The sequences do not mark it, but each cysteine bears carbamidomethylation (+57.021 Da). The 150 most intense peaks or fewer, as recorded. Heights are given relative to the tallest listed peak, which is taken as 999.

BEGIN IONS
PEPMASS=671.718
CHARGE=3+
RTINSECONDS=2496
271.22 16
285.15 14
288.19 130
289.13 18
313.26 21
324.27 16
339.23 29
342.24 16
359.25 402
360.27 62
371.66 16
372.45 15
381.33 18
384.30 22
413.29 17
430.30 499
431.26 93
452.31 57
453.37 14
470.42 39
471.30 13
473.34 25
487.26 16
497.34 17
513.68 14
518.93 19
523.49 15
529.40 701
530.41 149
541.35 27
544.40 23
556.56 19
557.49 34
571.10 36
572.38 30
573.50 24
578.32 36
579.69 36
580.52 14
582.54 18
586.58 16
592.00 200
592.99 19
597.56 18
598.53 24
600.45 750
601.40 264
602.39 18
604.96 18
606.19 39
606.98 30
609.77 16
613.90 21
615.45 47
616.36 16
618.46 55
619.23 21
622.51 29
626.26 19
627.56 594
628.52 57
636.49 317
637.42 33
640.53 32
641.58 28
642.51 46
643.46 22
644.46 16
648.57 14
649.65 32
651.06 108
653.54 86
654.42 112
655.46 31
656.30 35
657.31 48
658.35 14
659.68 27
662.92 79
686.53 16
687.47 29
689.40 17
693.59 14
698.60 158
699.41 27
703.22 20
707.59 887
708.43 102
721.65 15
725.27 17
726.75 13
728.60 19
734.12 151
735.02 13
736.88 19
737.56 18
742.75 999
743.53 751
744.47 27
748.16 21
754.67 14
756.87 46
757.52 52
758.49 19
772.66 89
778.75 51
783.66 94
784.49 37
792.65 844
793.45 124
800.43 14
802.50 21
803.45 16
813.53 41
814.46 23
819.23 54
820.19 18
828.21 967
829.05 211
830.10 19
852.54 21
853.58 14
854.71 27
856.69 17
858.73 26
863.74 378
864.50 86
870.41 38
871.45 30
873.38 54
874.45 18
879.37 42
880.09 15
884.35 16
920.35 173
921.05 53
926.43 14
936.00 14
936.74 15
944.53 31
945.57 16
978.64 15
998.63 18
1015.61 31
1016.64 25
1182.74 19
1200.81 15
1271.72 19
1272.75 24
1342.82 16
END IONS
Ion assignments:
288.19	y2
339.23	b4-H2O
359.25	y3
360.27	y3 iso1
430.30	y4
431.26	y4 iso1
452.31	b5-H2O
453.37	b5-H2O iso1
470.42	b5
471.30	b5 iso1
529.40	y5
530.41	y5 iso1
541.35	b6
557.49	b11^2
572.38	y12^2
592.00	b12-H2O^2
600.45	y6
601.40	y6 iso1
627.56	b13-H2O^2
636.49	b13^2
653.54	y7-H2O
654.42	y7-NH3
655.46	y7-NH3 iso1
656.30	b7
698.60	b15-H2O^2
707.59	b15^2
734.12	b16-H2O^2
742.75	b16^2
757.52	b8
758.49	b8 iso1
772.66	y16^2
783.66	b17-H2O^2
792.65	b17^2
813.53	y9
814.46	y9 iso1
828.21	b18^2
852.54	b9-H2O
853.58	b9-H2O iso1
863.74	b19^2
920.35	b20^2
1015.61	y11
1016.64	y11 iso1
Possible identities:
1. AALTIADTLKDSAAAAVAALR (prob. 99%)
PTMs: none; Monoisotopic mass: 2012.1266 Da; Protein: Cation-transporting P-type ATPase B (ctpB, P9WPT9); Residues: 569-589; Order not shown by the fragments: A1-I5

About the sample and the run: Sample source (organism): Mycobacterium tuberculosis variant bovis BCG. Conditions of this sample: strain: BCG; material: membrane vesicles; extract: SDS-PAGE in-gel tryptic digest. The proteins had been digested by trypsin. Instrument | LTQ Orbitrap Velos Pro. Low-resolution MS/MS; allow 0.5 m/z on fragment masses.